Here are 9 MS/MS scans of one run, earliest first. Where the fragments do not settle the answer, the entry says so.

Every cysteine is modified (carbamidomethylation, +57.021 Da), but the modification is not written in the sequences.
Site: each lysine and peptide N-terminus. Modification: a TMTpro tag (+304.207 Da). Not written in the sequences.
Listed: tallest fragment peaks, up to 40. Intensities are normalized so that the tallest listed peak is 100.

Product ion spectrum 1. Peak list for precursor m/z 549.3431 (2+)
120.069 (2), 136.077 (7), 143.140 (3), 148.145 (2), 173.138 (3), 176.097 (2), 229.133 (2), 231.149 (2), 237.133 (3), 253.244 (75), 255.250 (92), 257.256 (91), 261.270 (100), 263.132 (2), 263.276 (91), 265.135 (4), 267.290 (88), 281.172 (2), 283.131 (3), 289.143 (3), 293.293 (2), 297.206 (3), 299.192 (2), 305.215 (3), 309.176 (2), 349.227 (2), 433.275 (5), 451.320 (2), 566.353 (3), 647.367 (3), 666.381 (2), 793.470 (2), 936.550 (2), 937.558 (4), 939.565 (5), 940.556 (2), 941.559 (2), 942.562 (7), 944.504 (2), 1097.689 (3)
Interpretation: not identified

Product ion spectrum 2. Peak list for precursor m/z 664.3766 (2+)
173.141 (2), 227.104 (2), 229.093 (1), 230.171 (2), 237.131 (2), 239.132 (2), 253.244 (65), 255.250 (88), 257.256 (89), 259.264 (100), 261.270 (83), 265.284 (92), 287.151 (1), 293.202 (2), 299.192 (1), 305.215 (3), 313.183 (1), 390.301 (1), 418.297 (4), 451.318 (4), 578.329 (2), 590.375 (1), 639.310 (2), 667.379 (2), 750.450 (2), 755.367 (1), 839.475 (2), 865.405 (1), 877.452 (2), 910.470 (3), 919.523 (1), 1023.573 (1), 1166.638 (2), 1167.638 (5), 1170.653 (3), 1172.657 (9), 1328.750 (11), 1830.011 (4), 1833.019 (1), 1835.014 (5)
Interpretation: none found

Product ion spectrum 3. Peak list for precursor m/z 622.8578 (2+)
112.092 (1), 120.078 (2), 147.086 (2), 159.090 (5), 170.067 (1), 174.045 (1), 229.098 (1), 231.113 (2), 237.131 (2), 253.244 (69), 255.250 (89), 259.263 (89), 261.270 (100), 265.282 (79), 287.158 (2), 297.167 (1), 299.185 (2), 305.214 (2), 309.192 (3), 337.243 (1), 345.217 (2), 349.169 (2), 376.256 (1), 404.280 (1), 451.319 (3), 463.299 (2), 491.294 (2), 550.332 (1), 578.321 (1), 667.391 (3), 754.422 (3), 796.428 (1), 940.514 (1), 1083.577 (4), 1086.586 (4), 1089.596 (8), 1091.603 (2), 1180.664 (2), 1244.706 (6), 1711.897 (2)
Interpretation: not identified

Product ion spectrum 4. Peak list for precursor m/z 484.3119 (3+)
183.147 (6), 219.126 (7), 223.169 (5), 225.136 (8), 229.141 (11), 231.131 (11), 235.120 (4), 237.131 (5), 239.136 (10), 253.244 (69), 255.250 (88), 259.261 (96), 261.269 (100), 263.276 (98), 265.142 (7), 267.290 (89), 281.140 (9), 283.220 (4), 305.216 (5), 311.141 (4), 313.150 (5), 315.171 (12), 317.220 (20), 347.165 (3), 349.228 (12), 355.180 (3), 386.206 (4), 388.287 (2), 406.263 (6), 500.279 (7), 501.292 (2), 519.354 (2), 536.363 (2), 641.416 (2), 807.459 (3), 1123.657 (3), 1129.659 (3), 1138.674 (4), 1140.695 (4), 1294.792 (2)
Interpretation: ITKPLDR
Match confidence: long shot
Peak identities: 305.216: intact tag, 386.206: y3-NH3+, 500.279: y4+, 519.354: b2+

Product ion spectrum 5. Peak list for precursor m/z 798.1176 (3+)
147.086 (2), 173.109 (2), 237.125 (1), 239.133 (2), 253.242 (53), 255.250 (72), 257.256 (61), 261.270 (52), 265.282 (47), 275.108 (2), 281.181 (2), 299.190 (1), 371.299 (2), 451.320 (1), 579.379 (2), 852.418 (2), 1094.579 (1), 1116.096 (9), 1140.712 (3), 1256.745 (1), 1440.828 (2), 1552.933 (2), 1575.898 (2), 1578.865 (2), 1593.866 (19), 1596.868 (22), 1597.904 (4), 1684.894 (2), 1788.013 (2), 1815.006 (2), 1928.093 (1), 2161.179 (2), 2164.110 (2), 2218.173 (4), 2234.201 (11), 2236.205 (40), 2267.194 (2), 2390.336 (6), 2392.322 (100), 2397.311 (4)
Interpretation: CVSSNVSVDKEQK
Match confidence: likely
Peak identities: 451.320: y1+, 579.379: y2+, 852.418: b5+, 1140.712: y4+, 1684.894: b10+, 1928.093: y12+, 2392.322: prec+

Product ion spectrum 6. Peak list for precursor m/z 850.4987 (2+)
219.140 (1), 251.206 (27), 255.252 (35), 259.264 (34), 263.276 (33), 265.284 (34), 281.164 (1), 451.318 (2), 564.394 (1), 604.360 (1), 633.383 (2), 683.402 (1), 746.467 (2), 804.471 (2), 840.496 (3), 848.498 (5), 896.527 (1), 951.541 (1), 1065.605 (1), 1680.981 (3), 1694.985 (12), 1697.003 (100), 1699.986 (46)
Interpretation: unknown

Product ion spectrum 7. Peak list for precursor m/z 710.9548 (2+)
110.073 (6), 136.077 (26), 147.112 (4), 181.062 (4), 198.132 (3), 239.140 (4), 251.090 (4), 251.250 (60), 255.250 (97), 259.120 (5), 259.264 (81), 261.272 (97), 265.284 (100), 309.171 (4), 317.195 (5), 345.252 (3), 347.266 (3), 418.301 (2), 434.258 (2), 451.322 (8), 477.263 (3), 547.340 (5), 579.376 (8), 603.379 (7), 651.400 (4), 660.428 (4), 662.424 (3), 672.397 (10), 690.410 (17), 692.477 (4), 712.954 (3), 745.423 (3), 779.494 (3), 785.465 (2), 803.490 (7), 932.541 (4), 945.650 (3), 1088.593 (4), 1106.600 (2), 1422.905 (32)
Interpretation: no peptide assigned

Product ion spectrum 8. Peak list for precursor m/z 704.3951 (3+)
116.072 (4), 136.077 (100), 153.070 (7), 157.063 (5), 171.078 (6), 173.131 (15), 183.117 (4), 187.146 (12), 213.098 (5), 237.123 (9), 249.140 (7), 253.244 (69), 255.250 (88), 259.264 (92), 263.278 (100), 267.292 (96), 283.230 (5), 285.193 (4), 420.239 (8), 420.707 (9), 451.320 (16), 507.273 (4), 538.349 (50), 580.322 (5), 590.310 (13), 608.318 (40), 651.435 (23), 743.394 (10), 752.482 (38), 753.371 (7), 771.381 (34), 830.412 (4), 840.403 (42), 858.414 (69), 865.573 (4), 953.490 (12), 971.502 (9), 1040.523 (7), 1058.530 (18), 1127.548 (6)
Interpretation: no confident match

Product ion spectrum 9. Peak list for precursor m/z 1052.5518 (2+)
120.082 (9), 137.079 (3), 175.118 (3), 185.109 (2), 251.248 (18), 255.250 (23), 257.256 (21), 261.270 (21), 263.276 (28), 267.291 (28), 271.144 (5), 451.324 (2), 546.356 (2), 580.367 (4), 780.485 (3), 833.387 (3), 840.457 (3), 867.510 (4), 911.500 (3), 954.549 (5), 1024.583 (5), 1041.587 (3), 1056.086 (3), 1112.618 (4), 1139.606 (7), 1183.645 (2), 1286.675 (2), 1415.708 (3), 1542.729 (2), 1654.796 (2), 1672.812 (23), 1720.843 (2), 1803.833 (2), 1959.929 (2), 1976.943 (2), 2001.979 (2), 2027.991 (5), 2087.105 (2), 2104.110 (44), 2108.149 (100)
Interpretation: unidentified
Some peaks fit a peptide that may have been co-isolated: LCYVALDFEQEMATAASSSSLEK [z=3] - 580.367: y2+, 840.457: b4+, 867.510: y5+, 911.500: b5+, 954.549: y6+, 1024.583: b6+, 1112.618: y8+, 1139.606: b7+, 1183.645: y9+, 1286.675: b8+, 1672.812: b11+

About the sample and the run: The material is from Cricetulus griseus. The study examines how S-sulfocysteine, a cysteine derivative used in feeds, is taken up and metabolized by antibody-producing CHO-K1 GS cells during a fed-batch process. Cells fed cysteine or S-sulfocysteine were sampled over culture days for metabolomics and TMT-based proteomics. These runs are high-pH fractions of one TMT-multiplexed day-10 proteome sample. Sample details: run type: fraction series; strain: CHO-K1 GS; material: cells; extract: tryptic peptides, high pH reversed-phase fraction; fraction: fraction 3. Enzyme used for proteolysis: trypsin. Recorded on timsTOF Pro.